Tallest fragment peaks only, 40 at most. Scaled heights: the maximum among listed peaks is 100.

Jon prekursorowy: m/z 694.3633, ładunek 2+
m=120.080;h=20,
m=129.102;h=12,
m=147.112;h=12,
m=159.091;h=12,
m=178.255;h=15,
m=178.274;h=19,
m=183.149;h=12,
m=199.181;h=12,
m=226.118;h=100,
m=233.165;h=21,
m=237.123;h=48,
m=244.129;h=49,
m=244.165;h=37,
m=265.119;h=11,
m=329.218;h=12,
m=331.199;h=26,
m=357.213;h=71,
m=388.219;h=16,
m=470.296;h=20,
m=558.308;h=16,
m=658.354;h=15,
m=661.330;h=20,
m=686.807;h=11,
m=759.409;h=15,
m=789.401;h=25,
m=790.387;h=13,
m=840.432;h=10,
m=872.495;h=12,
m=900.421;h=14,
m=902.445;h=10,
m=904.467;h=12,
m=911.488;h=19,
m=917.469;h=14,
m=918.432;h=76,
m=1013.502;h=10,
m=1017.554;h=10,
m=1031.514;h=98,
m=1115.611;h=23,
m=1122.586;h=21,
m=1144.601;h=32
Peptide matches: {"[+43.0058]-TVIIEQSWGSPK": "90%"}
Formula: C62H98N16O20
Cleavages seen: 8 of 11
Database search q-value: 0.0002
Source protein: 60 kDa heat shock protein, mitochondrial (Hspd1, P63038)
Location: 61-72
Species: Mus musculus
Measured neutral mass: 1386.712 Da
Order not fixed by the main ion series: T1-V2, E5-Q6, S7-W8
Peak labels: y1 147.112, y2 244.165, y3 331.199, y4 388.219, y6 661.330, y8 918.432, y9 1031.514, y10 1144.601, b2 244.129, b3 357.213, b4 470.296, y1-H2O 129.102, y8-H2O 900.421, y9-H2O 1013.502, b2-H2O 226.118, a3 329.218, W immonium 159.091

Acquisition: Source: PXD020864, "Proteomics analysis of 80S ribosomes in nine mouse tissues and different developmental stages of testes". The origin of the sample is Mus musculus. Experimental condition: material: kidney; time: adult; extract: 80S ribosome (monosome) proteins. Protein digestion was performed with trypsin. Note that the data were acquired on Orbitrap Fusion Lumos with HCD fragmentation.